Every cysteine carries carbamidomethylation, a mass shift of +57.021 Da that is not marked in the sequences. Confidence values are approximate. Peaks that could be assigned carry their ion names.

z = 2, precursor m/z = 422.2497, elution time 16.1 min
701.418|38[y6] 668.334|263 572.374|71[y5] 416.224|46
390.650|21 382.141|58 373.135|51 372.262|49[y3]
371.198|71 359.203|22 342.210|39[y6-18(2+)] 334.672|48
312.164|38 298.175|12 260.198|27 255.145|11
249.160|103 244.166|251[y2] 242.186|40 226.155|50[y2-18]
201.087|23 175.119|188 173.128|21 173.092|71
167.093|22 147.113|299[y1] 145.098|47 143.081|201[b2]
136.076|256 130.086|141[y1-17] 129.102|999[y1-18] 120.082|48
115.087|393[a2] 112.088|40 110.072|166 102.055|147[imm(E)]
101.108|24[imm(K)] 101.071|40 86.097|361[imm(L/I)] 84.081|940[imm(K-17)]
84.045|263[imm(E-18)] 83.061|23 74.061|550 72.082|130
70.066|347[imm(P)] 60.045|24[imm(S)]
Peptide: AAESIKPK [very high]
Chemical formula: C37H66N10O12
Calculated mass: 842.4862 Da
Error: -1.6 ppm
Bond coverage: 5 of 7
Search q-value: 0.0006
Observed mass: 842.485 Da

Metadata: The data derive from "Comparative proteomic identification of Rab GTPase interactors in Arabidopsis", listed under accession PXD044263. The sample under study is from Arabidopsis thaliana. The sample: strain: Col-0; material: roots; treatment: naphthyl acetic acid; dose: 5 µM; time: 3 days after treatment (17 days growth); medium: 0.3x Murashige and Skoog, 1% sucrose, liquid; extract: anti-GFP co-immunoprecipitation of crosslinked microsomes. Protease: trypsin. The instrument was Q Exactive.